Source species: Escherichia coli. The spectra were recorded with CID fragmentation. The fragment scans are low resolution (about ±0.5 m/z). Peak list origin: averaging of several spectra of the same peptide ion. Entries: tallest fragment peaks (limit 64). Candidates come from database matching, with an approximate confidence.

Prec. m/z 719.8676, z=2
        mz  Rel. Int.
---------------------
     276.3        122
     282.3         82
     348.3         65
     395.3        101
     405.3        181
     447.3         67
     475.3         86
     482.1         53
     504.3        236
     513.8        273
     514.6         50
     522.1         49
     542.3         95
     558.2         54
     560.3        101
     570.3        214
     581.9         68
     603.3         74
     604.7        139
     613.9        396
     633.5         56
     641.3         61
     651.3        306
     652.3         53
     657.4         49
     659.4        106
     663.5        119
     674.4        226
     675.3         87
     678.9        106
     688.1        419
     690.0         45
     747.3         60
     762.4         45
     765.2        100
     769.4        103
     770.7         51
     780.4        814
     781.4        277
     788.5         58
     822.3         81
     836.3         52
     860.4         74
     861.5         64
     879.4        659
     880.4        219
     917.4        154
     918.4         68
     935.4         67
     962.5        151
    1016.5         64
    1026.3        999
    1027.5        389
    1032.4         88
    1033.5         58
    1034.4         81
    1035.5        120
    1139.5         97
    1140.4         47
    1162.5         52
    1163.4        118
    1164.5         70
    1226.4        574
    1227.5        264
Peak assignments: 276.3 y2 +TR, 405.3 y3 +E, 504.3 y4 +V, 651.3 y5 +M[Oxidation], 780.4 y6 +E, 879.4 y7 +V, 1026.3 y8 +M[Oxidation], 513.8 y8^2+, 1139.5 y9 +I, 570.3 y9^2+, 1226.4 y10 +S, 613.9 y10^2+, 663.5 y11^2+ +V, 560.3 b5, 659.4 b6 +V, 788.5 b7 +E, 935.4 b8 +M[Oxidation], 1034.4 b9 +V, 1163.4 b10 +E, 762.4 y6-18, 282.3 b3-18, 395.3 b4-18, 542.3 b5-18, 641.3 b6-18, 917.4 b8-18, 1016.5 b9-18, 652.3 y5 isotope, 781.4 y6 isotope, 880.4 y7 isotope, 918.4 b8-18 isotope, 1027.5 y8 isotope, 1140.4 y9 isotope, 1164.5 b10 isotope, 1227.5 y10 isotope
Rank 1: IVSIM[Oxidation]VEM[Oxidation]VETR
Match confidence: 99%
Chemical formula: C60H107N15O21S2 | Theoretical neutral mass: 1437.7207 Da | Explained intensity: 73% | Backbone bonds with an ion: 10 of 11 | Protein match: Inner membrane protein YqjE (yqjE, P64585) | Position in protein: 21-32 | Protein's organism: Escherichia coli